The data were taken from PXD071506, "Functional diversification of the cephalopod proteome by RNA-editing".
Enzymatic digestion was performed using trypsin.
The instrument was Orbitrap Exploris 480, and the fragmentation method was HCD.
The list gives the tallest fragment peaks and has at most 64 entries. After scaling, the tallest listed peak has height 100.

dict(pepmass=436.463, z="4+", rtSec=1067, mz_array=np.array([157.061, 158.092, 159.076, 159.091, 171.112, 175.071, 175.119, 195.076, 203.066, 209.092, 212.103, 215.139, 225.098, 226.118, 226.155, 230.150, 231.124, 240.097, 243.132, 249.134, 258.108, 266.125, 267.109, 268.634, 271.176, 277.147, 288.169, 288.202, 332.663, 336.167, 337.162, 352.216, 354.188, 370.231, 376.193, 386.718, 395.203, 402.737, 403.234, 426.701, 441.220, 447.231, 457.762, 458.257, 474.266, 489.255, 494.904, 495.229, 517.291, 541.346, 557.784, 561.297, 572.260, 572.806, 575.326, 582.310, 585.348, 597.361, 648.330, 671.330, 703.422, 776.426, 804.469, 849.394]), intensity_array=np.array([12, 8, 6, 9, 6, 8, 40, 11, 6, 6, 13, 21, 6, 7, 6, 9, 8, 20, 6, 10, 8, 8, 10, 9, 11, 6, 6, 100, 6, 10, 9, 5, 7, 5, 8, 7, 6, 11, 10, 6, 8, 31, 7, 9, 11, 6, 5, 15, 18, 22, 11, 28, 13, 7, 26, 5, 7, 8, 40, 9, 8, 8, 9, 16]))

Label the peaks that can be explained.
[(288.20, "y2"), (648.33, "y6"), (175.12, "y1"), (561.30, "y5"), (215.14, "a2"), (557.78, "y10++"), (271.18, "y2-NH3"), (474.27, "y4"), (403.23, "y3"), (158.09, "y1-NH3"), (776.43, "y7"), (243.13, "b2"), (489.26, "y9++")]

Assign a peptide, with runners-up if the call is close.
IEQEEHSNKSSADLR (almost certain, 99%)

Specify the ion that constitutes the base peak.
It is y2 at m/z 288.202: the last 2 residues (LR), charge 1+.

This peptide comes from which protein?
Syntaxin (O46345, Doryteuthis pealeii), residues 103 to 117.

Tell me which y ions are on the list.
y1, y2, y3, y4, y5, y6, y7, y9 and y10.